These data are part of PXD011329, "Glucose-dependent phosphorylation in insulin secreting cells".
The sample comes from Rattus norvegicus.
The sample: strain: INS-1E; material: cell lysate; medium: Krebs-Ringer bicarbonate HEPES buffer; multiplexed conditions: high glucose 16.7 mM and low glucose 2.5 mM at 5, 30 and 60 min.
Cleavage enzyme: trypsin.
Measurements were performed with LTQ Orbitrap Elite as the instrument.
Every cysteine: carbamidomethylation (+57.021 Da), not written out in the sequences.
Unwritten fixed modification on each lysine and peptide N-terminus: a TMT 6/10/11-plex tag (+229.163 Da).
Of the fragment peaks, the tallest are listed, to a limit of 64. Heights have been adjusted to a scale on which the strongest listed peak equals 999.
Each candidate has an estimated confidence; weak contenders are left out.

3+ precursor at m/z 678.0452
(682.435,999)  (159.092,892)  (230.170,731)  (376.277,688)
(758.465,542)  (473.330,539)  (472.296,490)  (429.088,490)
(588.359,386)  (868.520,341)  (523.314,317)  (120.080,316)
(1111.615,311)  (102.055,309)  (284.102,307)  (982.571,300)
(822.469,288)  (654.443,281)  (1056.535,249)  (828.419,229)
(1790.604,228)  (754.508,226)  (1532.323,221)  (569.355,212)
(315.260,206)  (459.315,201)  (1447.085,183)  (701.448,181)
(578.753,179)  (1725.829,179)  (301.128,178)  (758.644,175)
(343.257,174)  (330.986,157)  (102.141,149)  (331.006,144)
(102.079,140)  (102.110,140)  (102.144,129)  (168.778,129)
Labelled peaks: {"y1 +K": 376.277, "y2 +M(+15.99)": 523.314, "y5 +GLE": 822.469, "b1 +L": 343.257, "b2 +E": 472.296, "b3 +P": 569.355, "b4 +I": 682.435, "b5 +W": 868.520, "b6 +N": 982.571, "b7 +E": 1111.615, "y2-CH4SO": 459.315, "y3-CH4SO": 588.359, "y4-CH4SO": 701.448, "y5-CH4SO": 758.465, "a1": 315.260, "a4": 654.443, "Imm-E": 102.055, "Imm-W": 159.092, "intact tag": 230.170}
Best candidate: LEPIWNEVGLEM(+15.99)K
Match confidence: firm
Chemical formula: C87[13C]8H152N18[15N]2O26S
Calculated monoisotopic mass: 2031.1116 Da
Cleavages seen: 10 of 12
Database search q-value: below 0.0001